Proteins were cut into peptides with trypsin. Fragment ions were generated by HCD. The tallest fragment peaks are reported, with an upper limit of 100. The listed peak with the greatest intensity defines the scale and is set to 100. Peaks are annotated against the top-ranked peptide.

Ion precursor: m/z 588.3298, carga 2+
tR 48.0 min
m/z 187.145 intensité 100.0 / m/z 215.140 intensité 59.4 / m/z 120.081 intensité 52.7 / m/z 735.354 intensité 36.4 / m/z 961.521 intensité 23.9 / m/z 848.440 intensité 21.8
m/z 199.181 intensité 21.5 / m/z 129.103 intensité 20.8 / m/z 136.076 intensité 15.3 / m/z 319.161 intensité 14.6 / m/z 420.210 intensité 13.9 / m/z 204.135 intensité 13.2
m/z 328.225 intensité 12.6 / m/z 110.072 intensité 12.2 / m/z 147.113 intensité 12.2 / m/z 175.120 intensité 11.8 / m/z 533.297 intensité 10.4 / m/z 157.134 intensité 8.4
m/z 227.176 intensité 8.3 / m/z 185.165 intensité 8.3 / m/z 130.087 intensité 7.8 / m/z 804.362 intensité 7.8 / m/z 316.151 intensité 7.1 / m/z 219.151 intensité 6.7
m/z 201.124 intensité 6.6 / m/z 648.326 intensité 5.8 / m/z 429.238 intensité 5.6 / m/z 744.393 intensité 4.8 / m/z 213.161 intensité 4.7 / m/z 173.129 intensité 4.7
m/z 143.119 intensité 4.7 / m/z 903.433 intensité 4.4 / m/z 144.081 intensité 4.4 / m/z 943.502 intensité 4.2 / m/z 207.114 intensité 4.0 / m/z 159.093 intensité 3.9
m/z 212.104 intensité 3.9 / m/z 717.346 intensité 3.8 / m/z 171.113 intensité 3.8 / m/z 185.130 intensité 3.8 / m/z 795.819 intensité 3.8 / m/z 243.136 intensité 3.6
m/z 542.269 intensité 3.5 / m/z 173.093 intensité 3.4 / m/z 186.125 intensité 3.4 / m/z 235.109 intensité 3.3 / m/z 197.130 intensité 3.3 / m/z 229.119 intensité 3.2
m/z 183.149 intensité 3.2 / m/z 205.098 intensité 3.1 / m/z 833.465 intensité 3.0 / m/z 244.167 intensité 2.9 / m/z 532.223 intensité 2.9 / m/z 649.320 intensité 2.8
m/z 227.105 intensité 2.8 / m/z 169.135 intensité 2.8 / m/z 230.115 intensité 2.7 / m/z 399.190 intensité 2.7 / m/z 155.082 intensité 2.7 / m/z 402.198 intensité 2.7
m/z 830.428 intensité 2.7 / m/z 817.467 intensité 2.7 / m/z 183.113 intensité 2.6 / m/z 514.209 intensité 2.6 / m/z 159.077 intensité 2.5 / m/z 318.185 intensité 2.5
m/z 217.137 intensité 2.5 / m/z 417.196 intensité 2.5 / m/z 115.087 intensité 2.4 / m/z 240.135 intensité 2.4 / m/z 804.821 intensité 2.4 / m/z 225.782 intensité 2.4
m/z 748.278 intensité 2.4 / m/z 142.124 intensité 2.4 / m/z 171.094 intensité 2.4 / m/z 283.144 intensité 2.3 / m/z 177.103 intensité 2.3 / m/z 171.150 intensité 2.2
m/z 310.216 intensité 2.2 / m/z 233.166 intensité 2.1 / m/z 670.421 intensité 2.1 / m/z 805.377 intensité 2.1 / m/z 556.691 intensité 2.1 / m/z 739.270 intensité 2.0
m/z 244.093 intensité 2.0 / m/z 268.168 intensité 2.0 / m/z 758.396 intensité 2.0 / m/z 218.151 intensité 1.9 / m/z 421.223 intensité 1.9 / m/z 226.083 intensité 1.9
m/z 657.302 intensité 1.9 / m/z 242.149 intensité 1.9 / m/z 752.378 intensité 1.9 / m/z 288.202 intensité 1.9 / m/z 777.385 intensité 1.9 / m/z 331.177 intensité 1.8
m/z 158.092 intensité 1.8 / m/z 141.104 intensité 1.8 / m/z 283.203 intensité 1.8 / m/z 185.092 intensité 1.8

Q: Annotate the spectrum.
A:
147.113  y1 +K
204.135  y2 +G
319.161  y3 +N[+0.9840]
420.210  y4 +T
533.297  y5 +L
648.326  y6 +D
735.354  y7 +S
848.440  y8 +I
961.521  y9 +L
215.140  b2 +TL
328.225  b3 +L
129.103  y1-18
130.087  y1-17
186.125  y2-18
402.198  y4-18
316.151  y6-17^2+
717.346  y7-18
830.428  y8-18
943.502  y9-18
197.130  b2-18
310.216  b3-18
187.145  a2
173.129  internal IS-28
183.113  internal IS-18
199.181  internal LL-28
201.124  internal IS
227.176  internal LL
229.119  internal DL
417.196  internal SDLT
429.238  internal LISD

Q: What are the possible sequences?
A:
* TLLISDLTN[+0.9840]GK (0.99)

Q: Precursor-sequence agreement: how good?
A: The calculated m/z equals 588.3295; accordingly, the error equals +0.4 ppm.

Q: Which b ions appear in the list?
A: b2 and b3.

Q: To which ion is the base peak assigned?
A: m/z 187.145 = a2; the first 2 residues (TL), charge 1+, minus CO.

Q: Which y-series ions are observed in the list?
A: y1, y2, y3, y4, y5, y6, y7, y8 and y9.